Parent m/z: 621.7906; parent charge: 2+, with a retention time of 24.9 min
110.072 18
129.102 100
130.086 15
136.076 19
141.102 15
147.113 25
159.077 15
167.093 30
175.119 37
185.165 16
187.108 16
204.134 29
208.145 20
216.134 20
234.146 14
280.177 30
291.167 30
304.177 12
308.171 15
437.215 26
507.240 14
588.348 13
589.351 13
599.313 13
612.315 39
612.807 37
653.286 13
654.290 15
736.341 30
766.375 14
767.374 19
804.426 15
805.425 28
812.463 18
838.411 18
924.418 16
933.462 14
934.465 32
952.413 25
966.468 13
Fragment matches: {"129.102": "y1-18", "130.086": "y1-17", "136.076": "Y immonium", "147.113": "y1", "216.134": "y2-18", "234.146": "y2", "304.177": "b2", "507.240": "y4", "736.341": "b6"}
Top hit: RFPGYDSE(cam)SK
Estimated confidence: doubtful
Could also be: none close

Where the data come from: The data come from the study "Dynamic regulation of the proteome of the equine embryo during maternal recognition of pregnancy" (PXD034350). The sample is from Equus caballus. Protein digestion was performed with trypsin. Fragmentation: HCD; instrument: Q Exactive HF.